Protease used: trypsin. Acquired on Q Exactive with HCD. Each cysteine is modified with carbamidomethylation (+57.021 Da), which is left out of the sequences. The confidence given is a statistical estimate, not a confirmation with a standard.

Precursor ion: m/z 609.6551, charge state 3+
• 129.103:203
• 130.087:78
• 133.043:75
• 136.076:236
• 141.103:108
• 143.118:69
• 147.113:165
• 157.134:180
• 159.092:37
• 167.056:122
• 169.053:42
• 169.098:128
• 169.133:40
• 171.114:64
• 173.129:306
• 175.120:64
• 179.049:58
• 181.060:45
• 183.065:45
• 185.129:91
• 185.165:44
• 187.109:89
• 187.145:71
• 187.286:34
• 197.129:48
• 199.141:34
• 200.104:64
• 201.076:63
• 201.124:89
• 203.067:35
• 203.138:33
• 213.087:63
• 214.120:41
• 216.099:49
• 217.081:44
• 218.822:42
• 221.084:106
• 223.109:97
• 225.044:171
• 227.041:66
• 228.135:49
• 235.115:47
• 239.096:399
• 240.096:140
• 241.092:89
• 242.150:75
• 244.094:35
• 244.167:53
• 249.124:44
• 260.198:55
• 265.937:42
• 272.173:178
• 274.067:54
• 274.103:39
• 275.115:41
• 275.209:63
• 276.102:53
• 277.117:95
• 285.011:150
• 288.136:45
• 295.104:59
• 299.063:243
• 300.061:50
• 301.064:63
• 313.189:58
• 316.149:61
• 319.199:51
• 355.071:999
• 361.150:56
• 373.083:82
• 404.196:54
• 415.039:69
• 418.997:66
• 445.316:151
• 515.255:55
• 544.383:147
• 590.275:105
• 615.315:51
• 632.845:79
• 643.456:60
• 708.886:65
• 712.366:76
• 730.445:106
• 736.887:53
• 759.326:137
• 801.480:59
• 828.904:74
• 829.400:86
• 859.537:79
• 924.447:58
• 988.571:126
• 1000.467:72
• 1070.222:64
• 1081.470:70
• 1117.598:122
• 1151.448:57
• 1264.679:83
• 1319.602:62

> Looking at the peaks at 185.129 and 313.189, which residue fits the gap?
The separation is 128.060, consistent with glutamine (Q) at residue mass 128.059.

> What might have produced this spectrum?
IAQSYFEEDTVVAVKK
P(correct): 99%

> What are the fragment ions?
147.113 is y(1)+ | 275.209 is y(2)+ | 445.316 is y(4)+ | 544.383 is y(5)+ | 643.456 is y(6)+ | 988.571 is y(9)+ | 1264.679 is y(11)+ | 632.845 is y(11)++ | 185.129 is b(2)+ | 313.189 is b(3)+ | 129.103 is y(1)-H2O+ | 130.087 is y(1)-NH3+ | 157.134 is a(2)+ | 136.076 is Y immonium

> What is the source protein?
Endonuclease 3 (ENDO3, Q8LDW6, Arabidopsis thaliana), residues 36 to 51.

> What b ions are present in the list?
b2 and b3.